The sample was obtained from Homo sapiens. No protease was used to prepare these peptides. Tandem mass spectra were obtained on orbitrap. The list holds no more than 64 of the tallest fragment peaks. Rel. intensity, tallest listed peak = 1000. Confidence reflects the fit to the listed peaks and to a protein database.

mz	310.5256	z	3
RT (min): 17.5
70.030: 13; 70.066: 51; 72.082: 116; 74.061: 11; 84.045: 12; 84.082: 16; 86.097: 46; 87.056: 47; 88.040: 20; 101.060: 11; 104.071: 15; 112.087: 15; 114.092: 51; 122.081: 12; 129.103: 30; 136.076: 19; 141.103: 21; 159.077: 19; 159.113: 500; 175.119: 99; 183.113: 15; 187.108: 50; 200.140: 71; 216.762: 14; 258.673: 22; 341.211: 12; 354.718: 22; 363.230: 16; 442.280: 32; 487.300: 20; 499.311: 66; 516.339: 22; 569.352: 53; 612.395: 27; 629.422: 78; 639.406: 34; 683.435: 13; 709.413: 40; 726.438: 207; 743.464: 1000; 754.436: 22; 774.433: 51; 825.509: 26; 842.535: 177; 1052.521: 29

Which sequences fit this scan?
{"SVNIGRKR": "fairly high, 95%"}

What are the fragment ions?
743.464: y6 | 159.113: a2 | 726.438: y6-NH3 | 842.535: y7 | 72.082: imm. V | 175.119: y1 | 629.422: y5 | 499.311: y4-NH3 | 187.108: b2 | 87.056: imm. N | 86.097: imm. L/I | 612.395: y5-NH3 | 825.509: y7-NH3 | 516.339: y4 | 258.673: y4^2 | 84.082: imm. K-NH3 | 112.087: imm. R-NH3

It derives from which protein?
Diphosphoinositol polyphosphate phosphohydrolase 1 (NUDT3, O95989), residues 110 to 117; it is shared, with other genes numbering 2.

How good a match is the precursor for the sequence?
Taking 310.5262 as the calculated m/z, the error equals -1.8 ppm.

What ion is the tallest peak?
That's y6 at m/z 743.464, in other words the last 6 residues (NIGRKR), charge 1+.

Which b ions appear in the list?
b2.